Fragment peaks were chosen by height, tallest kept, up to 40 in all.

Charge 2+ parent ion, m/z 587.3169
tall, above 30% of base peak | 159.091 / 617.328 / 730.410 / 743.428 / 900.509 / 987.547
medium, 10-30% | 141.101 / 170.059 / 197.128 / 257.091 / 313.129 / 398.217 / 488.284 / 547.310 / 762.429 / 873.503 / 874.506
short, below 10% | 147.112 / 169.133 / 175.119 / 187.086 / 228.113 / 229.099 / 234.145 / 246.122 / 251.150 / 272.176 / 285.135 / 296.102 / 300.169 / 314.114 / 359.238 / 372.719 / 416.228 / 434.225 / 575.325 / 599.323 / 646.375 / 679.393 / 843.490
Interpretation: WSGLLEELAR
Estimated probability: 0.99
PTMs: none; Calculated mass: 1172.6190 Da; Matched intensity: 57%; Bonds covered: 8 of 9; Protein: ATP-dependent 6-phosphofructokinase, platelet type (PFKP, Q01813); Taxon: Homo sapiens; Cleavage: one end was not made by the enzyme; Order not shown by the fragments: L8-A9
Ion assignments:
159.091  Imm-W
175.119  y1
246.122  a2
313.129  b3-H2O
359.238  y3
488.284  y4
599.323  y5-H2O
617.328  y5
730.410  y6
843.490  y7
900.509  y8
987.547  y9

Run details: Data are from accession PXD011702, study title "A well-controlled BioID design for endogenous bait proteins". This one is from Homo sapiens. Recorded for this sample: strain: HCT116; material: cells; treatment: doxorubicin and biotin; dose: doxorubicin 1 µM; biotin 50 µM; time: 24 h; medium: McCoy's 5A with dialyzed FBS; extract: streptavidin enrichment of biotinylated proteins. Peptides were produced with trypsin as the protease. These spectra were measured on Q Exactive. Fragment m/z values are singly charged equivalents where a charge could be assigned, and as recorded otherwise.